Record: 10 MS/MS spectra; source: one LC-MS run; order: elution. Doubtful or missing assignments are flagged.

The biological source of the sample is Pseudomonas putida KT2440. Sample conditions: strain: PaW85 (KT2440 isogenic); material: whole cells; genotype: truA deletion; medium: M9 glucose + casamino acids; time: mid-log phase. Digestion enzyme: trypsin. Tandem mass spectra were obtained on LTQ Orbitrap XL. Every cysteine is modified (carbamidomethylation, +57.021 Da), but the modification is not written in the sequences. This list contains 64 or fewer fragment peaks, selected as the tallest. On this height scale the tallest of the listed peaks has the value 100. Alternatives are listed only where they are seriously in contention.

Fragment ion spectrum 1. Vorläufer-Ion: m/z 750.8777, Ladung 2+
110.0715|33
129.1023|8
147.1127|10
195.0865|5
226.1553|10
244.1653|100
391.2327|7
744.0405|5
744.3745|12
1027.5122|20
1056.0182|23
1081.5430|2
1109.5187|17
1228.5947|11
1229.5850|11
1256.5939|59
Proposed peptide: SRKSEASEAYFPK selected as M+1
Chance of being right: 85%
Close rivals: anything else (15%)
Cleavages seen: 3 of 12 | Measured neutral mass: 1499.741 Da (M+1 peak)
Fragment matches: y1-H2O (129.1023), y1 (147.1127), y2-H2O (226.1553), y2 (244.1653), y3 (391.2327), b10 (1109.5187), a11 (1228.5947), b11 (1256.5939)

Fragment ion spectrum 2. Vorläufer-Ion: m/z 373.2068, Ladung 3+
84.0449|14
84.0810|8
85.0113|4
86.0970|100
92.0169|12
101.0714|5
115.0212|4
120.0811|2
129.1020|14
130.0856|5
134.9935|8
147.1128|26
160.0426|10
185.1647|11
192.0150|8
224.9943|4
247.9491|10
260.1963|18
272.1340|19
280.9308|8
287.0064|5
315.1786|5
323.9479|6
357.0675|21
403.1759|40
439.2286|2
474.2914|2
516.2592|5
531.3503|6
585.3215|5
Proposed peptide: RN(+0.98)MIQVDLK
Chance of being right: 99%
Close rivals: none
Cleavages seen: 6 of 8 | Measured neutral mass: 1116.599 Da
Fragment matches: imm(Q-NH3) (84.0449), imm(K-NH3) (84.0810), imm(L/I) (86.0970), imm(Q) (101.0714), y1-H2O (129.1020), y1-NH3 (130.0856), y1 (147.1128), y2 (260.1963), b2 (272.1340), b3 (403.1759), y4 (474.2914), b4 (516.2592), y5-NH3 (585.3215)

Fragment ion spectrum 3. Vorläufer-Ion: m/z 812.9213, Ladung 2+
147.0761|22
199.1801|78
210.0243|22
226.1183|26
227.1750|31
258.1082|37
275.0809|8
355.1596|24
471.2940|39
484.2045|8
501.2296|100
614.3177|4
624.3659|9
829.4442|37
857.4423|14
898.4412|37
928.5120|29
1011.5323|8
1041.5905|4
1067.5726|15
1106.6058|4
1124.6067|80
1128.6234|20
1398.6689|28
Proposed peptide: IIGGCGPIDKLPQQ(+0.98)Q
Chance of being right: 60%
Close rivals: IIGGCGPIDKLPQ(+0.98)QQ (25%); anything else (15%)
Same sequence; the site is what is uncertain.
Measured neutral mass: 1623.828 Da
Fragment matches, assuming the first: y1 (147.0761), a2 (199.1801), int. PQ (226.1183), b2 (227.1750), y2-H2O (258.1082), int. GGC (275.0809), int. PQQ(+0.98) (355.1596), y4-NH3 (484.2045), y4 (501.2296), y5 (614.3177), y7 (857.4423), b10 (1011.5323), y9 (1067.5726), b11-H2O (1106.6058), b11 (1124.6067), y13 (1398.6689)

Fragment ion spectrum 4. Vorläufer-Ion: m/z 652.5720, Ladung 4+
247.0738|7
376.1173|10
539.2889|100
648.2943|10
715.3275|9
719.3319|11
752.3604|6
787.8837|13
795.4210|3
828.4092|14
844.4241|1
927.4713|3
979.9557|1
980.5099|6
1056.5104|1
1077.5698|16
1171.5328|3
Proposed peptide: GKTAMLFEASTHSAAALAQATDEQR selected as M+2
Chance of being right: 50%
Close rivals: GKTAMLFEASTHSAAALAEATDEQR selected as M+1 (10%); anything else (40%)
More than one peptide fits the precursor and some of the fragments.
Measured neutral mass: 2606.259 Da (M+2 peak)
Fragment matches, assuming the first: y5 (648.2943), y6 (719.3319), b15^2 (752.3604), b16^2 (787.8837), b17^2 (844.4241)

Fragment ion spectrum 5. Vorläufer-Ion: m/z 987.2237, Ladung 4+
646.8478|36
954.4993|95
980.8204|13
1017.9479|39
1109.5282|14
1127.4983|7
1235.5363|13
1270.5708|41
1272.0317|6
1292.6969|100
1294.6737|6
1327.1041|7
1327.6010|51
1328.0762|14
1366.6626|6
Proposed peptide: MNRDTSPDLHYLSGFGN(+0.98)EFASEALPGALPVGQNSPQK
Chance of being right: 20%
Close rivals: MN(+0.98)RDTSPDLHYLSGFGNEFASEALPGALPVGQNSPQK (15%); MNRDTSPDLHYLSGFGNEFASEALPGALPVGQNSPQK selected as M+1 (10%); anything else (55%)
Measured neutral mass: 3944.866 Da
Fragment matches, assuming the first: y13^2 (646.8478), y9 (954.4993), b20^2 (1127.4983), b22^2 (1235.5363), y13 (1292.6969), b24^2 (1327.6010)

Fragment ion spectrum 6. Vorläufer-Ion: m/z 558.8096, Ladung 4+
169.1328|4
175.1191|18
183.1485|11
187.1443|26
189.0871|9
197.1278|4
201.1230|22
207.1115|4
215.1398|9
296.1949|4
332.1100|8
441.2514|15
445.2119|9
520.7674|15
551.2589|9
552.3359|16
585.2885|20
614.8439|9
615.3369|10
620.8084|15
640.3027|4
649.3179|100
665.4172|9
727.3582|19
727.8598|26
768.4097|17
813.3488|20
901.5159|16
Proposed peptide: LPLEVLLGVGAESEAHIDGRR selected as M+1
Chance of being right: 90%
Close rivals: none
Cleavages seen: 8 of 20 | Measured neutral mass: 2231.209 Da (M+1 peak)
Fragment matches: y1 (175.1191), a2 (183.1485), y9^2 (520.7674), b5 (552.3359), y10^2 (585.2885), y11^2 (620.8084), y12-H2O^2 (640.3027), y12^2 (649.3179), b6 (665.4172), y14^2 (727.3582), y14^2 13C (727.8598)

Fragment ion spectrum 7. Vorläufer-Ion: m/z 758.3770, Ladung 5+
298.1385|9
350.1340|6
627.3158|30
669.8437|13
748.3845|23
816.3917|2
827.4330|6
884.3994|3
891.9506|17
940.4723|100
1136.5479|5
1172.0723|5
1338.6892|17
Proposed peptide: YVDKIEPAEGETLADYLPEAMLPLKCDELAAHGK selected as M+1
Chance of being right: 60%
Close rivals: anything else (40%)
Measured neutral mass: 3786.849 Da (M+1 peak)
Fragment matches: int. EPA (298.1385), int. ADY (350.1340), y17^3 (627.3158), y12^2 (669.8437), b6 (748.3845), b15^2 (816.3917), y15^2 (827.4330), y16^2 (891.9506), y17^2 (940.4723), y12 (1338.6892)

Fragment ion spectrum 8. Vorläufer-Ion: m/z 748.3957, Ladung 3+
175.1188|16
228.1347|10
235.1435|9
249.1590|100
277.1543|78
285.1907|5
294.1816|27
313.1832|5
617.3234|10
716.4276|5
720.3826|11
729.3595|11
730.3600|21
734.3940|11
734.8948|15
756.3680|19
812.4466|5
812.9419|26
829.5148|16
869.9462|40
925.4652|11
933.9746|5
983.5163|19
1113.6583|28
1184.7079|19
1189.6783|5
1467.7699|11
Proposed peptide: IYVQDGVYDAFAEKLAAAVAK selected as M+1
Chance of being right: 90%
Close rivals: none
Cleavages seen: 6 of 20 | Measured neutral mass: 2242.165 Da (M+1 peak)
Fragment matches: int. VQ (228.1347), a2 (249.1590), b2 (277.1543), int. AAAV (313.1832), y14^2 (734.3940), y14^2 13C (734.8948), y16^2 (812.4466), y16^2 13C (812.9419), y17^2 (869.9462), y18-NH3^2 (925.4652), y18^2 (933.9746), y19^2 (983.5163), y12 (1189.6783), y14 (1467.7699)

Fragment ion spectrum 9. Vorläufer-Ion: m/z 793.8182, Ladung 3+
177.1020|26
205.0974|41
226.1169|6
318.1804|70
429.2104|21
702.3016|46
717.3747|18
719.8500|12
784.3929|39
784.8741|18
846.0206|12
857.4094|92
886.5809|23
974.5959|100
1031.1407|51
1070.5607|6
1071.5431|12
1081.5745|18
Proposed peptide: GFLIGSIIAHQLNKPLILFRK selected as M+1
Chance of being right: 90%
Close rivals: none
Cleavages seen: 5 of 20 | Measured neutral mass: 2378.433 Da (M+1 peak)
Fragment matches: a2 (177.1020), b2 (205.0974), b3 (318.1804), y14^2 (846.0206), y7 (886.5809), y17^2 (974.5959), y18^2 (1031.1407)

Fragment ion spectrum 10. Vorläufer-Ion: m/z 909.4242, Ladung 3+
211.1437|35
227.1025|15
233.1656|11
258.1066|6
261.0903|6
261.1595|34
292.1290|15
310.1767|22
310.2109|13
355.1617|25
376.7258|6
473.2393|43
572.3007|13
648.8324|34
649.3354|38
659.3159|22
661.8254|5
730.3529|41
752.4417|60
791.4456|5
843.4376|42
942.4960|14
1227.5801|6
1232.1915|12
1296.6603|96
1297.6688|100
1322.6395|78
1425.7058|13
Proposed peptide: EMIEEM(+15.99)ASAYQEPEQVIAWYYK selected as M+2
Chance of being right: 80%
Close rivals: EM(+15.99)IEEMASAYQEPEQVIAWYYK selected as M+2 (5%)
Same sequence; the site is what is uncertain.
Measured neutral mass: 2725.251 Da (M+2 peak)
Fragment matches, assuming the first: int. EP (227.1025), int. QE (258.1066), b2 (261.0903), int. YQ (292.1290), y2 (310.1767), int. QEP (355.1617), y3 (473.2393), y10^2 (648.8324), y10^2 13C (649.3354), y4 (659.3159), y5 (730.3529), y6 (843.4376), y7 (942.4960), y10 (1296.6603), y10 13C (1297.6688), y11 (1425.7058)